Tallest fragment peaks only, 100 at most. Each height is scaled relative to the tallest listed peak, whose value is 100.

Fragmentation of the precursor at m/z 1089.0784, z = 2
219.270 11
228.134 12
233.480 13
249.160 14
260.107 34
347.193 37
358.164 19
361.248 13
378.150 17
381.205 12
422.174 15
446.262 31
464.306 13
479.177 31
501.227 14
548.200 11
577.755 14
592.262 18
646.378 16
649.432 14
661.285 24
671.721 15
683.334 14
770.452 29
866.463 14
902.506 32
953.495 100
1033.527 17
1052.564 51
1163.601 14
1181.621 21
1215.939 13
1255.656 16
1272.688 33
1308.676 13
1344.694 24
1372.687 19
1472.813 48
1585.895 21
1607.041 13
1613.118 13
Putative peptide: YADELLSIEQIKPFGQLVN (90%)
PTMs: none | Theoretical neutral mass: 2176.1416 Da | Share of listed intensity explained: 24% | Bonds covered: 5 of 18 | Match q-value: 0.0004 | Protein: Coatomer subunit gamma (SEC21, P32074) | Protein positions: 671-689 | Protein's organism: Saccharomyces cerevisiae | Order taken from the database: Y1-E4, S7-I8, E9-I11, K12-N19
What each peak is: [(1472.813, "y13"), (1272.688, "y11"), (902.506, "y8"), (479.177, "b4"), (1585.895, "y14"), (358.164, "int(DEL)"), (592.262, "b5"), (1255.656, "y11-NH3")]

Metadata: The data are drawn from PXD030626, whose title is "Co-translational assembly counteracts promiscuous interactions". The sample material stems from Saccharomyces cerevisiae. Strep-Tactin affinity pull-down eluates reduced (TCEP), alkylated (IAA), S-trap tryptic digestion, OASIS desalting; nano-LC C18 (50 cm) 90 min gradient, data-dependent HCD on Orbitrap Fusion Lumos. Sample details: material: affinity pull-down eluate. Proteins were proteolysed with trypsin. Data acquired on Orbitrap Fusion Lumos. Peaks come from MaxQuant's processed lists, in which most multiply charged fragments are given as 1+.